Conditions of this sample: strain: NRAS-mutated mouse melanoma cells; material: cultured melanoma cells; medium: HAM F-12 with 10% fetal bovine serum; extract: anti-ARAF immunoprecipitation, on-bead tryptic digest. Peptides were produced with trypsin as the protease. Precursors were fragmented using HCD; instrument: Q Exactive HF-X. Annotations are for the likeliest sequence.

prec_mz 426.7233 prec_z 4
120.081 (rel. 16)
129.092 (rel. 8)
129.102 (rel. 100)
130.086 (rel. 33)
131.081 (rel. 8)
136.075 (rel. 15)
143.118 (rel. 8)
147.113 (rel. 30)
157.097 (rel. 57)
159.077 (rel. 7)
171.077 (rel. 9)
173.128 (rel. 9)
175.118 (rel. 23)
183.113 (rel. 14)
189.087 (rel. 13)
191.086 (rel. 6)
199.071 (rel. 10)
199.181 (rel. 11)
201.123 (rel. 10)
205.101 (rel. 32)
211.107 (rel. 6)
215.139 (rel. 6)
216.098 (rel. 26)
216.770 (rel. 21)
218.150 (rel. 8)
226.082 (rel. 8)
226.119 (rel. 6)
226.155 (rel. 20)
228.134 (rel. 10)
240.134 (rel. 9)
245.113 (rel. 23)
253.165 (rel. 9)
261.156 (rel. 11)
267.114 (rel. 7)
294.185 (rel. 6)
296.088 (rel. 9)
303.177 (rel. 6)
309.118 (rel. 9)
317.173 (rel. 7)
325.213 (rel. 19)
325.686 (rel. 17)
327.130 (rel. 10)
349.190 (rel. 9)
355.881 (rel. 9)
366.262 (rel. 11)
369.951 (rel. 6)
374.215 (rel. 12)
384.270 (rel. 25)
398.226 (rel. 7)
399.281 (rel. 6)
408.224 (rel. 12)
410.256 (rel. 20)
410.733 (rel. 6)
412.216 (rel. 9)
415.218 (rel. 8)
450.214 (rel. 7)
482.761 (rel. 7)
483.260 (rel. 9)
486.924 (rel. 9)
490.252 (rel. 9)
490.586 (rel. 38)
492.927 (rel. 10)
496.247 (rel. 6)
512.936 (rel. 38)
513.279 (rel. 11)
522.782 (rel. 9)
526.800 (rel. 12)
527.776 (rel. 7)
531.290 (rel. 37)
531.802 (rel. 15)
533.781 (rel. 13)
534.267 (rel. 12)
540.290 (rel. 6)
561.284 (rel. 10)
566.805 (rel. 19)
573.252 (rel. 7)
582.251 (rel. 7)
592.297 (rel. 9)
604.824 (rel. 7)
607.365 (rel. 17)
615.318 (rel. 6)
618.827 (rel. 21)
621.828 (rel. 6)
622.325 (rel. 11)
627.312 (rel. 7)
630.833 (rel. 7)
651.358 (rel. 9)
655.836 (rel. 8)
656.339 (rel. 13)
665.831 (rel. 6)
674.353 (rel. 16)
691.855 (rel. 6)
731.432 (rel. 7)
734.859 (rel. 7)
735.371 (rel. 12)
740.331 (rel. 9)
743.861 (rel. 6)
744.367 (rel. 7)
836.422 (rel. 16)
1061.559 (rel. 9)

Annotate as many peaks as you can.
147.113 -> y1 +K; 261.156 -> y2 +N; 131.081 -> y2 2+; 408.224 -> y3 +F; 325.686 -> y5 2+ +NK; 836.422 -> y7 +AD; 482.761 -> y8 2+ +K; 1061.559 -> y9 +P; 531.290 -> y9 2+; 566.805 -> y10 2+ +A; 630.833 -> y11 2+ +Q; 674.353 -> y12 2+ +S; 492.927 -> y13 3+ +E; 228.134 -> b2 +LN; 129.102 -> y1-H2O; 130.086 -> y1-NH3; 317.173 -> y5-NH3 2+; 522.782 -> y9-NH3 2+; 621.828 -> y11-H2O 2+; 622.325 -> y11-NH3 2+; 665.831 -> y12-NH3 2+; 211.107 -> b2-NH3; 412.216 -> int. PKAD; 120.081 -> imm(F); 483.260 -> y8 2+ isotope

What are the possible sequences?
LNESQAPKADNKFNK [very high, 99%]

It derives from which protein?
Immunoglobulin G-binding protein A (spa, P38507, Staphylococcus aureus), residues 204 to 218.

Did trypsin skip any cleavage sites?
Yes, 2; the enzyme did not cut after K8 and K12.

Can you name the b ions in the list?
b2.

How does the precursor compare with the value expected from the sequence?
Expected m/z 426.7232; deviation +0.1 ppm.